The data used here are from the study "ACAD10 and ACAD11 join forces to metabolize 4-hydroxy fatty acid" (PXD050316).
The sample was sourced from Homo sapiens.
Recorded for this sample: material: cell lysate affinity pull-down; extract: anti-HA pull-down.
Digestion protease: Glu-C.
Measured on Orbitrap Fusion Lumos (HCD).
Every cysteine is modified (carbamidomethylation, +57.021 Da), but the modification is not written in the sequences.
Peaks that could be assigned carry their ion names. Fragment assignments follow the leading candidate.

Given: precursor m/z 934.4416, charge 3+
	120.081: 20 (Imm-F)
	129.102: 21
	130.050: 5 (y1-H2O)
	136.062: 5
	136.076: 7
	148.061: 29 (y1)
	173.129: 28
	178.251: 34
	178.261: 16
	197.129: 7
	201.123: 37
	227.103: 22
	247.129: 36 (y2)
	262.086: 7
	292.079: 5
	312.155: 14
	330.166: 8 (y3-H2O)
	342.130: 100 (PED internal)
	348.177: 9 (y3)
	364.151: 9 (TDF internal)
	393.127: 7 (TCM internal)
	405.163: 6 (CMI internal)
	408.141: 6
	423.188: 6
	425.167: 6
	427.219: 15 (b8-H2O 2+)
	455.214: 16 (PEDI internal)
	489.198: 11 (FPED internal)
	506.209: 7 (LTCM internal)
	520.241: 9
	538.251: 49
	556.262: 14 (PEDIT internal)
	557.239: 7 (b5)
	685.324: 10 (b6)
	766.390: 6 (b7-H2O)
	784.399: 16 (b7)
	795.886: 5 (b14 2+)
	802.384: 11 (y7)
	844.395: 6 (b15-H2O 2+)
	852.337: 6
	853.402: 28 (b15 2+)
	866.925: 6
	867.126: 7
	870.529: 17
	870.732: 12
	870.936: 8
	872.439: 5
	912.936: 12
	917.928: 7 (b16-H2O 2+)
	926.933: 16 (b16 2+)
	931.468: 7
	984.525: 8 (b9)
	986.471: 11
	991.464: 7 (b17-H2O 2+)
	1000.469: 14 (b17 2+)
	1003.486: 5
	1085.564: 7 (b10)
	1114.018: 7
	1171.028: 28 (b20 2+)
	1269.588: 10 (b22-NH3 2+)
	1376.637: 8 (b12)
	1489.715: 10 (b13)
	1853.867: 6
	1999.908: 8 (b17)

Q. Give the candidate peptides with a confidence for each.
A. [-17.0265]-QMAKDKVSLTCMITDFFPEDITVE (prob. 0.99)

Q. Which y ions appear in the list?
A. y1, y2, y3 and y7.